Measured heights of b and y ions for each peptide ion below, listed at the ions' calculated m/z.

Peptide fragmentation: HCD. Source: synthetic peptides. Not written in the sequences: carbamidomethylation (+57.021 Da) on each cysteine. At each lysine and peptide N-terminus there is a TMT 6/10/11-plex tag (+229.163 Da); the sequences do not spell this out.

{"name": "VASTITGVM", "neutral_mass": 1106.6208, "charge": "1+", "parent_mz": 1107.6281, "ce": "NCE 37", "peaks": [[150.0583,1,"y1"],[329.2386,62,"b1"],[400.2757,51,"b2"],[487.3078,60,"b3"],[588.3555,100,"b4"],[701.4395,37,"b5"],[802.4872,26,"b6"],[859.5087,32,"b7"],[958.5771,8,"b8"]]}

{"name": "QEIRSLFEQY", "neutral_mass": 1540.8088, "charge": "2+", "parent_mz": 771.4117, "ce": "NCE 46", "peaks": [[182.0812,18,"y1"],[310.1397,3,"y2"],[358.2288,41,"b1"],[422.2479,8,"b5^2"],[478.7899,4,"b6^2"],[487.2714,100,"b2"],[552.3242,5,"b7^2"],[600.3555,39,"b3"],[616.8455,6,"b8^2"],[680.8748,1,"b9^2"],[756.4565,4,"b4"],[942.4680,3,"y7"],[956.5726,2,"b6"],[1055.5520,10,"y8"],[1103.6411,1,"b7"],[1184.5946,2,"y9"],[1232.6836,2,"b8"]]}

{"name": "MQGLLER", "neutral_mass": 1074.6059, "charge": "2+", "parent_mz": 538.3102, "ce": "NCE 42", "peaks": [[175.1190,100,"y1"],[304.1616,7,"y2"],[361.2107,22,"b1"],[417.2456,5,"y3"],[489.2693,14,"b2"],[530.3297,3,"y4"],[546.2907,56,"b3"],[587.3511,9,"y5"],[659.3748,48,"b4"],[715.4097,9,"y6"],[772.4589,13,"b5"]]}

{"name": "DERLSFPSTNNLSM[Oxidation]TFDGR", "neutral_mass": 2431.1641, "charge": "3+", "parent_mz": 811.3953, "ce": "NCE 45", "peaks": [[175.1190,20,"y1"],[232.1404,100,"y2"],[298.1454,1,"y5^2"],[315.6741,11,"b3^2"],[345.1971,23,"b1"],[347.1674,6,"y3"],[415.7321,5,"b5^2"],[474.2397,9,"b2"],[489.2663,5,"b6^2"],[494.2358,16,"y4"],[537.7927,5,"b7^2"],[581.3087,6,"b8^2"],[595.2834,10,"y5"],[630.3409,3,"b3"],[631.8326,6,"b9^2"],[688.8540,16,"b10^2"],[743.4249,2,"b4"],[745.8755,17,"b11^2"],[830.4570,4,"b5"],[977.5254,6,"b6"],[1161.6101,2,"b8"],[1376.7008,2,"b10"],[1490.7437,2,"b11"]]}

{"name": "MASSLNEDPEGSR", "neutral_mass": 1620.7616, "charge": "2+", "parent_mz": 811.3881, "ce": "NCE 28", "peaks": [[175.1190,3,"y1"],[319.1725,9,"y3"],[361.2107,6,"b1"],[432.2478,6,"b2"],[519.2798,3,"b3"],[545.2678,100,"y5"],[606.3119,2,"b4"],[660.2947,4,"y6"],[719.3959,3,"b5"],[833.4388,2,"b6"],[962.4814,4,"b7"],[1077.5084,59,"b8"],[1103.4963,2,"y10"],[1190.5284,2,"y11"],[1261.5656,4,"y12"],[1303.6038,3,"b10"]]}

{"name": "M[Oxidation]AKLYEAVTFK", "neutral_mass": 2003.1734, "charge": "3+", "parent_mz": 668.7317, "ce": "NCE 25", "peaks": [[376.2757,28,"y1"],[377.2056,10,"b1"],[403.2539,8,"b3^2"],[459.7960,15,"b4^2"],[523.3442,33,"y2"],[541.3276,38,"b5^2"],[605.8489,65,"b6^2"],[624.3918,100,"y3"],[641.3675,73,"b7^2"],[690.9017,89,"b8^2"],[723.4603,22,"y4"],[741.4255,46,"b9^2"],[778.9763,9,"y9^2"],[794.4974,41,"y5"],[814.4948,24,"y10^2"],[923.5400,60,"y6"],[1086.6033,12,"y7"],[1199.6874,7,"y8"]]}

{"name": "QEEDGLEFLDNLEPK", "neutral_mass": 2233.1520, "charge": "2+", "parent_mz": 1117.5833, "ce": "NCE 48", "peaks": [[358.2288,78,"b1"],[376.2757,47,"y1"],[473.3285,100,"y2"],[487.2714,43,"b2"],[602.3711,3,"y3"],[616.3140,19,"b3"],[715.4551,1,"y4"],[731.3409,55,"b4"],[788.3624,42,"b5"],[874.4512,4,"y13^2"],[901.4465,17,"b6"],[1030.4890,21,"b7"],[1177.5575,3,"b8"]]}

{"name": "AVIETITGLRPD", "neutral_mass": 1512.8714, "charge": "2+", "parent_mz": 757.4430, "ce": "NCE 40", "peaks": [[231.0975,58,"y2"],[301.2073,100,"b1"],[400.2757,76,"b2"],[513.3598,34,"b3"],[642.4024,64,"b4"],[658.3519,10,"y6"],[771.4359,10,"y7"],[856.5341,16,"b6"],[872.4836,20,"y8"],[957.5818,10,"b7"],[1001.5262,18,"y9"],[1114.6102,19,"y10"],[1127.6874,11,"b9"],[1213.6787,12,"y11"]]}

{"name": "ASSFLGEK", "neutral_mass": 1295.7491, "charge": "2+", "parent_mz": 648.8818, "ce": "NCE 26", "peaks": [[301.2073,53,"b1"],[376.2757,64,"y1"],[388.2393,21,"b2"],[475.2714,27,"b3"],[562.3398,91,"y3"],[622.3398,39,"b4"],[675.4238,52,"y4"],[735.4238,100,"b5"],[792.4453,24,"b6"],[822.4922,35,"y5"],[909.5243,47,"y6"],[921.4879,87,"b7"],[996.5563,90,"y7"]]}

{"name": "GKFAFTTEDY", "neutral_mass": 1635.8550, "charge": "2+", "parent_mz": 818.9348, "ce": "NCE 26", "peaks": [[297.1081,3,"y2"],[505.3154,11,"b5^2"],[527.1984,2,"y4"],[555.8392,12,"b6^2"],[606.3631,14,"b7^2"],[628.2460,2,"y5"],[644.4496,2,"b2"],[670.8843,32,"b8^2"],[728.3978,100,"b9^2"],[775.3145,1,"y6"],[791.5180,2,"b3"],[862.5551,6,"b4"],[1009.6235,7,"b5"],[1110.6711,4,"b6"],[1211.7189,2,"b7"],[1340.7615,2,"b8"]]}

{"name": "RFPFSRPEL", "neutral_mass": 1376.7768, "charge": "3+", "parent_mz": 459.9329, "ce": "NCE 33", "peaks": [[132.1019,22,"y1"],[193.6393,50,"b1^2"],[267.1735,16,"b2^2"],[315.6999,3,"b3^2"],[358.1973,17,"y3"],[386.2713,11,"b1"],[389.2341,16,"b4^2"],[423.2294,19,"y7^2"],[432.7501,12,"b5^2"],[496.7636,3,"y8^2"],[510.8007,19,"b6^2"],[514.2984,8,"y4"],[533.3397,2,"b2"],[559.3270,5,"b7^2"],[601.3304,100,"y5"],[748.3988,33,"y6"],[845.4516,33,"y7"],[992.5200,5,"y8"]]}

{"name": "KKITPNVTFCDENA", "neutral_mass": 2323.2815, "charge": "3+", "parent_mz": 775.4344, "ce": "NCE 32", "peaks": [[204.0979,16,"y2"],[333.1405,2,"y3"],[472.8466,6,"b2^2"],[529.3887,13,"b3^2"],[579.9125,42,"b4^2"],[587.4281,3,"b1"],[608.1981,2,"y5"],[685.4603,67,"b6^2"],[734.9946,73,"b7^2"],[785.5184,100,"b8^2"],[859.0526,36,"b9^2"],[939.0679,12,"b10^2"],[944.6860,1,"b2"],[996.5814,37,"b11^2"],[1057.7700,2,"b3"],[1061.1027,17,"b12^2"],[1158.8177,4,"b4"]]}

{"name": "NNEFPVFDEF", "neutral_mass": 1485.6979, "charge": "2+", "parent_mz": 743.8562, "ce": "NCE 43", "peaks": [[166.0863,17,"y1"],[295.1288,1,"y2"],[344.2131,12,"b1"],[458.2561,26,"b2"],[587.2986,100,"b3"],[734.3671,58,"b4"],[831.4199,11,"b5"],[930.4882,6,"b6"]]}